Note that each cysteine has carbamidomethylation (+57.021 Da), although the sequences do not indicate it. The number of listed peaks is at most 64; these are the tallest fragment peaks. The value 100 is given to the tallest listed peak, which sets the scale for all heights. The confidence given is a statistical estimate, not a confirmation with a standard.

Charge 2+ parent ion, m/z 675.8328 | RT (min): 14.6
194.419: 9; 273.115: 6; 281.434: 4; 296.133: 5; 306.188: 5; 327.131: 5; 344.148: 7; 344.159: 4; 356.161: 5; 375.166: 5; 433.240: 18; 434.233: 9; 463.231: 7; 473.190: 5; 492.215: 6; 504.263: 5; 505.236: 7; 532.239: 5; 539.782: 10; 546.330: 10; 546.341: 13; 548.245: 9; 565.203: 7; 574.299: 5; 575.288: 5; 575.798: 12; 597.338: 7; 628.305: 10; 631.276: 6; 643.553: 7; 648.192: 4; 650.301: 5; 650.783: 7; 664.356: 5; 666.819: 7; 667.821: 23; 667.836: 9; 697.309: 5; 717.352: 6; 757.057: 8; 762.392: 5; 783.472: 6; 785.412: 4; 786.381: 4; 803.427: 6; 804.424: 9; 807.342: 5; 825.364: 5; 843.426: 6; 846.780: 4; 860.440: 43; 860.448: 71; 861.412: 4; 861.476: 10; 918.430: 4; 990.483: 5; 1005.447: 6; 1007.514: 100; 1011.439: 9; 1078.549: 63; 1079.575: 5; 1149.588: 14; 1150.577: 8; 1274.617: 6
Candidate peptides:
- SNAAFGQELAGASK (secure, 99%)
PTMs: none; Molecular formula: C57H91N17O21; Monoisotopic mass: 1349.6575 Da; Precursor mass error: -4.8 ppm; Share of listed intensity explained: 51%; Backbone bonds with an ion: 7 of 13; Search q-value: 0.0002; Source protein: diguanylate cyclase (CC_1850, Q9A776); Residues: 110-123; Protein's organism: Caulobacter vibrioides; Precursor neutral mass: 1349.651 Da; Order not shown by the fragments: S1-N2, Q7-E8, A10-K14
Fragment assignments: b3 = 273.115; b4-NH3 = 327.131; b4 = 344.159; y5 = 433.240; y10 2+ = 504.263; y11 2+ = 539.782; y6 = 546.330; b6 = 548.245; y12 2+ = 575.288; precursor-H2O 2+ = 666.819; y8-H2O = 785.412; y8 = 803.427; y9-NH3 = 843.426; y9 = 860.448; b9 = 918.430; y10-NH3 = 990.483; y10 = 1007.514; y11 = 1078.549; y12 = 1149.588

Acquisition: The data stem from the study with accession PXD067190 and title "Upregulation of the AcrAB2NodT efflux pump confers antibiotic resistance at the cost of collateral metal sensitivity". Taxonomy: Caulobacter vibrioides. Sample details: material: whole cells (total protein fraction). Proteins were digested with trypsin. Instrument | timsTOF Pro.